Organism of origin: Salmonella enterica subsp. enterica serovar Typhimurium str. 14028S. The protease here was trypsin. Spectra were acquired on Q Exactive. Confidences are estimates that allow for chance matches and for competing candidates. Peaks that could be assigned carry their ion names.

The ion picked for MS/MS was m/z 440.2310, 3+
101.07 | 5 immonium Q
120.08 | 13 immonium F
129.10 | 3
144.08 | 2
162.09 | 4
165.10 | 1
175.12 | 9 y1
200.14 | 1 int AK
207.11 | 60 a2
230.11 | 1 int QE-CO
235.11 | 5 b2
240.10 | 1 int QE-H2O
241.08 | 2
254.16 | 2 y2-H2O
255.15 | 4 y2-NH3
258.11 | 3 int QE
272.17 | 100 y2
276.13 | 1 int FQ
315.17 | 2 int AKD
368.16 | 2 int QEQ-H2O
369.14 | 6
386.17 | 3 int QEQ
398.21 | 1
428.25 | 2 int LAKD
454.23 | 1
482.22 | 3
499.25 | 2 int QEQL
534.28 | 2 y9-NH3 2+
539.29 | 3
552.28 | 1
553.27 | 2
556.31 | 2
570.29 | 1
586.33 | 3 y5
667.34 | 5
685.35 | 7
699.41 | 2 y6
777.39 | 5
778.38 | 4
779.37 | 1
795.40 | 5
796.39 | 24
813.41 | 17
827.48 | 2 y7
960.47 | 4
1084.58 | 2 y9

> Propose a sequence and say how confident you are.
{"SFQEQLAKDPR": "secure"}

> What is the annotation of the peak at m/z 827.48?
For m/z 827.48, the assignment is y7: the last 7 residues (QLAKDPR), charge 1+.

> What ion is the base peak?
The peak at m/z 272.17 is assigned to y2, which represents the last 2 residues (PR), charge 1+.